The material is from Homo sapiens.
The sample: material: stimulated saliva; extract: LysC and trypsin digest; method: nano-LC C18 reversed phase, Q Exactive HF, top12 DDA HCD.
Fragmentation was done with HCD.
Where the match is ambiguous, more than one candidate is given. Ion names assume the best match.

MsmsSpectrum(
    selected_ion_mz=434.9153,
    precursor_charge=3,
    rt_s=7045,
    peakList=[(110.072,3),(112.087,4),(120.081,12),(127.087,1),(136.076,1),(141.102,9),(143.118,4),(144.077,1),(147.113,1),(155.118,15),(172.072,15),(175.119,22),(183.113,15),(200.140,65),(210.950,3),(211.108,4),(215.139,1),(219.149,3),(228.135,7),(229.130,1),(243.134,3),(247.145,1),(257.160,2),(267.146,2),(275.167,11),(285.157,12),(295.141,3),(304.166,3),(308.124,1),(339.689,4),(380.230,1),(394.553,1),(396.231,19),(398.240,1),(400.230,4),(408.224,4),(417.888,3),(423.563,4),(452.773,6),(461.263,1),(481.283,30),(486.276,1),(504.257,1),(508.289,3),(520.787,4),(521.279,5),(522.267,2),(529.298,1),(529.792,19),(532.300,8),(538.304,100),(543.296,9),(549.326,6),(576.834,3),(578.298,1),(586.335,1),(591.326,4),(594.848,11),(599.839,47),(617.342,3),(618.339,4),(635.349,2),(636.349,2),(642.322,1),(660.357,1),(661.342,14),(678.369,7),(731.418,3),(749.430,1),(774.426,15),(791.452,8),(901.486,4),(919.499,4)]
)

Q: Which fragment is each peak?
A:
y1: 175.119
y4: 549.326
y4 2+: 275.167
y5: 678.369
y5 2+: 339.689
y6: 791.452
y6 2+: 396.231
y7 2+: 452.773
y8 2+: 481.283
y9 2+: 538.304
y10 2+: 594.848
b2: 228.135
y3-NH3: 461.263
y4-NH3: 532.300
y5-H2O: 660.357
y5-NH3: 661.342
y6-NH3: 774.426
y9-H2O 2+: 529.298
y9-NH3 2+: 529.792
y10-NH3 2+: 586.335
b2-NH3: 211.108
a2: 200.140
internal NG-CO: 144.077
internal NG: 172.072
internal IE-CO: 215.139
internal IE: 243.134
internal ING: 285.157
internal INGI: 398.240
internal EAFR: 504.257
imm(R-NH3): 112.087
imm(F): 120.081

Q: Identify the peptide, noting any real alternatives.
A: NINGIIEAFRR (confidence 99%)

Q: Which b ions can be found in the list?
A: b2.

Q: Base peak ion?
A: The peak at m/z 538.304 is assigned to y9 2+, which represents the last 9 residues (NGIIEAFRR), charge 2+.

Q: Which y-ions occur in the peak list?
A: y1, y4, y5, y6, y7, y8, y9 and y10.